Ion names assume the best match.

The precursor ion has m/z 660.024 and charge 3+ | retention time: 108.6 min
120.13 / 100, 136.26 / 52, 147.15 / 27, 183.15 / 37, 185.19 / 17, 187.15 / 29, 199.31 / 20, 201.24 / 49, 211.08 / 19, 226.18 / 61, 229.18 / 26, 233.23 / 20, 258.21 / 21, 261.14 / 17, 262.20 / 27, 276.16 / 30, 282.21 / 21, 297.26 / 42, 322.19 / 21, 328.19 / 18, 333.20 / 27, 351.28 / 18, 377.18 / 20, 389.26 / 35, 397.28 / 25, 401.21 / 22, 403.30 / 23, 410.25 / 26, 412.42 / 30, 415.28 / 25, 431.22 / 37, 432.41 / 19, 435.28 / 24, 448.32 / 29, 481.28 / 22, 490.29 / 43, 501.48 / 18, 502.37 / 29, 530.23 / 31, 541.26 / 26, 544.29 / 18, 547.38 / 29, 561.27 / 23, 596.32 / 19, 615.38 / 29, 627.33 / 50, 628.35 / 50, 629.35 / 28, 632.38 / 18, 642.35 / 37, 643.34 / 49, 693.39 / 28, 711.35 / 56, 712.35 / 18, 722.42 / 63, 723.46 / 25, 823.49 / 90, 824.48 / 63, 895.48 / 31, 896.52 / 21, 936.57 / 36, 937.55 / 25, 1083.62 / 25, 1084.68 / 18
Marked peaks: y1 = 147.15 | y2 = 276.16 | y3 = 389.26 | y4 = 502.37 | y5^2 = 333.20 | y6 = 722.42 | y7 = 823.49 | y7^2 = 412.42 | y8 = 936.57 | y9 = 1083.62 | b2 = 229.18 | b4 = 415.28 | b7 = 711.35 | b9 = 895.48 | b9^2 = 448.32 | y2-18 = 258.21 | b2-18 = 211.08 | b3-18 = 282.21 | b4-18 = 397.28 | b7-18 = 693.39 | a2 = 201.24 | immonium F = 120.13 | immonium Y = 136.26 | b7 13C = 712.35 | y6 13C = 723.46 | b9 13C = 896.52 | y8 13C = 937.55 | y9 13C = 1084.68
First choice: EVADPQALAFLTGYLIEK
Estimated confidence: high
Elemental formula: C92H144N20O28; Monoisotopic mass: 1977.0459 Da; Explained intensity: 48%; Observed mass: 1977.050 Da; Order taken from the database: E1-V2, A3-D4, P5-A7, L8-A9

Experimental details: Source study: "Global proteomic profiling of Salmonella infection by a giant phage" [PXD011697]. The biological material was derived from Salmonella phage SPN3US. The sample: material: cells; medium: M9CA medium with glucose. Cleaved with trypsin. The instrument in this experiment was Orbitrap Fusion Lumos. Expect fragment mass errors of up to 0.5 m/z.